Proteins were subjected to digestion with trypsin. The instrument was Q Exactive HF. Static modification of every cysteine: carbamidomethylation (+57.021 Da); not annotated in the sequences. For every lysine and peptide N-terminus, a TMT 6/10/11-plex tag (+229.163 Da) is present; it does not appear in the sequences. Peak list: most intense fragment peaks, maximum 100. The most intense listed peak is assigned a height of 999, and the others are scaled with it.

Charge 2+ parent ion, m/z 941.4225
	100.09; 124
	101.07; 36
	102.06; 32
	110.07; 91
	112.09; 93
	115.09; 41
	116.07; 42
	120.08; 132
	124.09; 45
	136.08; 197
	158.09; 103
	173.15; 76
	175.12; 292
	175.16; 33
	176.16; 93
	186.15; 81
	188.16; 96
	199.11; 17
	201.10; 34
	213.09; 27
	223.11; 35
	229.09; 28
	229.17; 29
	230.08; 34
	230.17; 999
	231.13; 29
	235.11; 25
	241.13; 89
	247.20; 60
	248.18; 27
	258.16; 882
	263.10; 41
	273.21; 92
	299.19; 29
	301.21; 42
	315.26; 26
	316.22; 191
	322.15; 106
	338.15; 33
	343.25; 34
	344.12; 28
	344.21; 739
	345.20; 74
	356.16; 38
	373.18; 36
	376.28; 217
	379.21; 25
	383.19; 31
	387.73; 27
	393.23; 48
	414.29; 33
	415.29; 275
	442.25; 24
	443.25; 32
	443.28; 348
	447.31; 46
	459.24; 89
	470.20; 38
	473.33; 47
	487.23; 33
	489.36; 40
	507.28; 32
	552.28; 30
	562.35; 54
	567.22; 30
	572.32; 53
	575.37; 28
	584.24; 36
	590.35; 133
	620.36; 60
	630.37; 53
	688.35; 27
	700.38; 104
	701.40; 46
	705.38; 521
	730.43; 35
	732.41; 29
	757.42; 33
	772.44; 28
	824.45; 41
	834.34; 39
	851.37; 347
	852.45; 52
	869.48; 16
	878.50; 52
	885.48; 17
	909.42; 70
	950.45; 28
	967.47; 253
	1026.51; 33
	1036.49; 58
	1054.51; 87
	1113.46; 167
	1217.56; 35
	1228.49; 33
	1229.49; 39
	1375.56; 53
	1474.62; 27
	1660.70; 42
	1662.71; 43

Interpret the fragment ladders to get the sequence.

The precursor has m/z 941.4225 and charge 2+, which gives a neutral mass of 1880.830 Da.

From the N-terminus, the b series, with one proton (1.007) as its origin:
b1 344.21: +343.20 = N with the terminal +229.16
b2 443.28: +99.07 = V
b3 590.35: +147.07 = F
b4 705.38: +115.03 = D
b5 852.45: +147.07 = F
b6 967.47: +115.02 = D
b7 1054.51: +87.04 = S
b8 1217.56: +163.05 = Y
From: last b ion; to: whole peptide (MH+ - H2O); difference: 646.27 = residues not identified by this step

Sequence with mass gaps: NVFDFDSY[gap 646.27].

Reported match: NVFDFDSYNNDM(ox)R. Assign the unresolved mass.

646.27 = NNDM(ox)R (calculated 646.249)
The whole peptide comes to 1880.820 Da, against 1880.830 measured.

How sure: 99%
Ions assigned: 230.17 -> intact tag, 258.16 -> y2-CH4SO+, 344.21 -> b1+, 705.38 -> b4+, 443.28 -> b2+, 851.37 -> y7-CH4SO+, 175.12 -> y1+, 415.29 -> a2+, 967.47 -> b6+, 136.08 -> Y immonium, 316.22 -> a1+, 1113.46 -> y9-CH4SO+, 590.35 -> b3+, 120.08 -> F immonium, 322.15 -> y2+, 158.09 -> y1-NH3+, 112.09 -> R-NH3 immonium, 1054.51 -> b7+, 909.42 -> prec-CH4SO++, 1036.49 -> b7-H2O+, 562.35 -> a3+, 1375.56 -> y11-CH4SO+, 852.45 -> b5+, 824.45 -> a5+, 1229.49 -> y10-CH4SO+ isotope, 373.18 -> y3-CH4SO+, 1217.56 -> b8+, 1026.51 -> a7+, 1228.49 -> y10-CH4SO+, 487.23 -> y4-CH4SO+, 344.12 -> internal NND, 950.45 -> b6-NH3+, 688.35 -> b4-NH3+, 1474.62 -> y12-CH4SO+